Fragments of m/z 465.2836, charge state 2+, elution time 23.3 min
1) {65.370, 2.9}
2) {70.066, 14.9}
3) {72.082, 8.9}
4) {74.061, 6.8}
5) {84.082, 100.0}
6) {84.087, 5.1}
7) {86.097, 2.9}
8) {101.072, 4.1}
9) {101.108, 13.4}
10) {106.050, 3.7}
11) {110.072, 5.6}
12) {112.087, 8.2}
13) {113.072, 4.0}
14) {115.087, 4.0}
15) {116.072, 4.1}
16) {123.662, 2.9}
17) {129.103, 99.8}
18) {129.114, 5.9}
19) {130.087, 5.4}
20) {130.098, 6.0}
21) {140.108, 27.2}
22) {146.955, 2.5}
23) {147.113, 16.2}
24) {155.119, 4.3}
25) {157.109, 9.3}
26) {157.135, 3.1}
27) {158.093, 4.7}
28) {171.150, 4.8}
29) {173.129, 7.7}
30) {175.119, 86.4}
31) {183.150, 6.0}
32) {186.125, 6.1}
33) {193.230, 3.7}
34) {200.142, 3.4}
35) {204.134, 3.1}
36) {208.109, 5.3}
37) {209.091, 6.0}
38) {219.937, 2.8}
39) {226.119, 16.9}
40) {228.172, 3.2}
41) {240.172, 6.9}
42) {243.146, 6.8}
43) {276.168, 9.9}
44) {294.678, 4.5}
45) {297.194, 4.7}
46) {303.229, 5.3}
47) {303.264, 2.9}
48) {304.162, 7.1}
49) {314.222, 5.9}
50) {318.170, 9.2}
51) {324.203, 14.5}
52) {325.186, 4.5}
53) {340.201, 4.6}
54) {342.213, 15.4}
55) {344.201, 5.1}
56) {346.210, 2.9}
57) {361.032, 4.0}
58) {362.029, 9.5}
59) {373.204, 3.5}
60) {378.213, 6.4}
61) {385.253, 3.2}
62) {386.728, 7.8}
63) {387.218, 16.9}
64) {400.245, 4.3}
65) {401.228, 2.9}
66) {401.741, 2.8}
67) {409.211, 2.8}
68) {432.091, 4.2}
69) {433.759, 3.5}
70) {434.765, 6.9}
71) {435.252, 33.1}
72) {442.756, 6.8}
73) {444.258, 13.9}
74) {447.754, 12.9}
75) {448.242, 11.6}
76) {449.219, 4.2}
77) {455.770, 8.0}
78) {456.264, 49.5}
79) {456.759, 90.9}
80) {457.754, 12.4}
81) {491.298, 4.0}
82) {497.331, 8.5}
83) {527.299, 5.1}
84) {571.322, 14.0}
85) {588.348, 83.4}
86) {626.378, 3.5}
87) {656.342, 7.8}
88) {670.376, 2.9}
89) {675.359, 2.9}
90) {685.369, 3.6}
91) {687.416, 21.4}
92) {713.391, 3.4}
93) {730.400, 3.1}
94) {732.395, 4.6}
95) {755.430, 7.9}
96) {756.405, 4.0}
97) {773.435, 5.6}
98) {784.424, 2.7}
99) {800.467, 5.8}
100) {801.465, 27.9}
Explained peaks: 175.119 -> y1 +R, 491.298 -> y4 +TSK, 588.348 -> y5 +P, 294.678 -> y5²⁺, 687.416 -> y6 +V, 801.465 -> y7 +N, 401.228 -> y7²⁺, 243.146 -> b2 +KN, 342.213 -> b3 +V, 157.109 -> y1-H2O, 158.093 -> y1-NH3, 571.322 -> y5-NH3, 784.424 -> y7-NH3, 226.119 -> b2-NH3, 324.203 -> b3-H2O, 325.186 -> b3-NH3, 101.108 -> a1, 314.222 -> a3, 70.066 -> immonium P, 72.082 -> immonium V, 74.061 -> immonium T, 84.082 -> immonium K-NH3, 112.087 -> immonium R-NH3, 129.114 -> immonium R
Candidate sequences:
1. KNVPTSKR, probability 0.90
Chemical formula: C39H72N14O12 | Monoisotopic mass: 928.5454 Da | Error: +7.8 ppm | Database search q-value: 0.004 | Organism: Homo sapiens | Measured neutral mass: 928.553 Da

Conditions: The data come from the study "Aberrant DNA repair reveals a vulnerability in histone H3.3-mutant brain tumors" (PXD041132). The sample under study is from Homo sapiens. Experimental condition: strain: U2OS; material: cells (histone gel bands from total extract). The digesting enzyme was trypsin. Fragment spectra were generated by HCD and measured on Q Exactive HF.